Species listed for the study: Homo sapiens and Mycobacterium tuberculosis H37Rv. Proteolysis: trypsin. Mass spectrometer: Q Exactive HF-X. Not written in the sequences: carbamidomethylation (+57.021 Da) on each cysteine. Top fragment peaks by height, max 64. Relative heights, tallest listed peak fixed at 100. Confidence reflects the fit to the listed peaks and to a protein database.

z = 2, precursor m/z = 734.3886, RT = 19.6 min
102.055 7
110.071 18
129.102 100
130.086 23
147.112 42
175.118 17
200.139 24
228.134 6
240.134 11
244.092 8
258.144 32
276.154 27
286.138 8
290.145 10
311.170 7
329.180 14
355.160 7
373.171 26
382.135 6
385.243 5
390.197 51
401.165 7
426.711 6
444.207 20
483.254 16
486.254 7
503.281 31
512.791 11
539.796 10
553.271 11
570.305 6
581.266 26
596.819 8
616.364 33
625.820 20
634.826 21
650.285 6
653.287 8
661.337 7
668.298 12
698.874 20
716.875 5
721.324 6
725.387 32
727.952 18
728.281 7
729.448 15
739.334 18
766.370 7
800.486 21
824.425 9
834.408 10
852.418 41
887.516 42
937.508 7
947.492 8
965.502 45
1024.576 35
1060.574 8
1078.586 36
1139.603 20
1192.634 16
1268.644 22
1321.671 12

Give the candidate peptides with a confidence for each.
AKEDHSAILLNEK
Estimated confidence: fairly confident
Next best: nothing close

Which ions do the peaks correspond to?
147.112 = y1 +K, 276.154 = y2 +E, 390.197 = y3 +N, 503.281 = y4 +L, 616.364 = y5 +L, 729.448 = y6 +I, 800.486 = y7 +A, 887.516 = y8 +S, 1024.576 = y9 +H, 512.791 = y9++, 1139.603 = y10 +D, 570.305 = y10++, 1268.644 = y11 +E, 634.826 = y11++, 698.874 = y12++ +K, 200.139 = b2 +AK, 329.180 = b3 +E, 444.207 = b4 +D, 581.266 = b5 +H, 668.298 = b6 +S, 739.334 = b7 +A, 852.418 = b8 +I, 426.711 = b8++, 965.502 = b9 +L, 483.254 = b9++, 1078.586 = b10 +L, 539.796 = b10++, 1192.634 = b11 +N, 596.819 = b11++, 1321.671 = b12 +E, 661.337 = b12++, 129.102 = y1-H2O, 130.086 = y1-NH3, 258.144 = y2-H2O, 373.171 = y3-NH3, 486.254 = y4-NH3, 625.820 = y11-H2O++, 311.170 = b3-H2O, 650.285 = b6-H2O, 721.324 = b7-H2O, 834.408 = b8-H2O, 947.492 = b9-H2O, 1060.574 = b10-H2O, 553.271 = a5, 824.425 = a8, 937.508 = a9, 725.387 = parent-H2O++, 228.134 = internal LN, 244.092 = internal NE, 382.135 = internal EDH, 385.243 = internal SAIL, 102.055 = E immonium, 110.071 = H immonium

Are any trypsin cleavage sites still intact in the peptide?
The number of missed sites is 1: after K2.